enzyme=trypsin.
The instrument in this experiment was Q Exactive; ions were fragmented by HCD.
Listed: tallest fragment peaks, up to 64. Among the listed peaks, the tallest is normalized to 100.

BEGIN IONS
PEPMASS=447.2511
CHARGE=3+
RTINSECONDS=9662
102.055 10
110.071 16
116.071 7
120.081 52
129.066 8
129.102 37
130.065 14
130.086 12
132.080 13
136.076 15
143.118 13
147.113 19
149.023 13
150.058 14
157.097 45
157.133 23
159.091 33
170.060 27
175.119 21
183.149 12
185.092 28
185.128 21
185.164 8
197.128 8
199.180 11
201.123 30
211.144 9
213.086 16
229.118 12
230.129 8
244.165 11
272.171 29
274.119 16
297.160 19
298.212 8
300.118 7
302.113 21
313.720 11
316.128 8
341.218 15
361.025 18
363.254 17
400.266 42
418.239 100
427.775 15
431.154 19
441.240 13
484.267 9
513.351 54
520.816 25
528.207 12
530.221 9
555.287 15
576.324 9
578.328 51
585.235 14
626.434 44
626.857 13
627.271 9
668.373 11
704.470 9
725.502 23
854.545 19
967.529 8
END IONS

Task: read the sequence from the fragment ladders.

From precursor m/z 447.2511 and charge 3+, the neutral mass comes to 1338.731 Da.

The y-ion series, read from the C-terminus, with a start of 19.018 (water plus a proton):
y1 175.119: +156.101 = R
y2 272.171: +97.052 = P
y3 400.266: +128.095 = K
y4 513.351: +113.085 = L/I
y5 626.434: +113.083 = L/I
y6 725.502: +99.068 = V
y7 854.545: +129.043 = E
Delta mass, final y ion to intact peptide (MH+): 485.19 = a gap that this step does not resolve

The b series goes from the N-terminus, and its starting value is a proton (1.007):
b2 185.092: +184.085 = possibly P + S
b3 300.118: +115.026 = D

The complement of y 854.545 lies 186.08 from b 300.118: W

Partial sequence: [184.085 Da]DWEVLLKPR. Leu and Ile weigh the same, so both are written L.

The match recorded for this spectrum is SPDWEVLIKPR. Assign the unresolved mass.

- SP: calculated 184.085, observed 184.085
The whole peptide comes to 1338.730 Da, against 1338.731 measured.

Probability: 0.99
Ions assigned: y(10)+++ 418.239; y(4) 513.351; y(9)++ 578.328; a(2) 157.097; y(5) 626.434; y(3) 400.266; imm(W) 159.091; y(2) 272.171; b(2) 185.092; y(8)++ 520.816; y(6) 725.502; y(1) 175.119; int. DWE 431.154; y(7) 854.545; y(6)++ 363.254; y(7)++ 427.775; y(10)++ 626.857; int. PDWE 528.207; y(5)++ 313.720; imm(E) 102.055; int. DWEV 530.221; b(3) 300.118